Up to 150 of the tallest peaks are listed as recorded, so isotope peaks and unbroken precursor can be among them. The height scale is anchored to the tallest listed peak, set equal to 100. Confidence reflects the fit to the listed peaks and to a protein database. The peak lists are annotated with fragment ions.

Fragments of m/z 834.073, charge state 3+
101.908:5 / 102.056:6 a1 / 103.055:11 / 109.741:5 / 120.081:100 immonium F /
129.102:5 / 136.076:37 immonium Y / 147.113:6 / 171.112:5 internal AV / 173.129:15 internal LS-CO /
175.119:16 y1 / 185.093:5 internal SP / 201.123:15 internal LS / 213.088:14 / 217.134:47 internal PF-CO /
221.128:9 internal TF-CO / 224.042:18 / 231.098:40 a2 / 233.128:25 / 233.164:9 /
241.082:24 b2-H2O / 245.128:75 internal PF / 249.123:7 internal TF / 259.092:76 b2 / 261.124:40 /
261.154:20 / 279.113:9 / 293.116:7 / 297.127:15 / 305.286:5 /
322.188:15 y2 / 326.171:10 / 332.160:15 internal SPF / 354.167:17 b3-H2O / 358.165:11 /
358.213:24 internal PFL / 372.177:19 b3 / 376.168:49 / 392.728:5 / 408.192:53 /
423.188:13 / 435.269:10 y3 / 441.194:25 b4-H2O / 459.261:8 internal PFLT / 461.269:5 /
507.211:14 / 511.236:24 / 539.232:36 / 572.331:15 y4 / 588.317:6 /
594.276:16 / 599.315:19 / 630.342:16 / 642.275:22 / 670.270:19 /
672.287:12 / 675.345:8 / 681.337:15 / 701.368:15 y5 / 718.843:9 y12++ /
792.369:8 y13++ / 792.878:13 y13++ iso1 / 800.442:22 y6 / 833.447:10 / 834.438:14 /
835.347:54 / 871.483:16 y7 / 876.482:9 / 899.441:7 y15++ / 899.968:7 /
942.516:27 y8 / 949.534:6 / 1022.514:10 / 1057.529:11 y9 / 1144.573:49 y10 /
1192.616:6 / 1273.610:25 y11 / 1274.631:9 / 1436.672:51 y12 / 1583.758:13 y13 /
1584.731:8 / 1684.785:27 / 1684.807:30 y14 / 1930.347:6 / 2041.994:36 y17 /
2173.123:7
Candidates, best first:
  EELSPFLTFYESDAAVEHLFR (almost certain, 99%)
Calculated mass: 2499.1958 Da; Matched intensity: 57%; Bond coverage: 18 of 20; Organism: Bacillus subtilis

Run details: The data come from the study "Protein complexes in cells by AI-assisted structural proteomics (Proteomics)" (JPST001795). The sample was sourced from Bacillus subtilis subsp. subtilis str. 168. Sample conditions: strain: 168. Protease: trypsin. The instrument in this experiment was Q Exactive.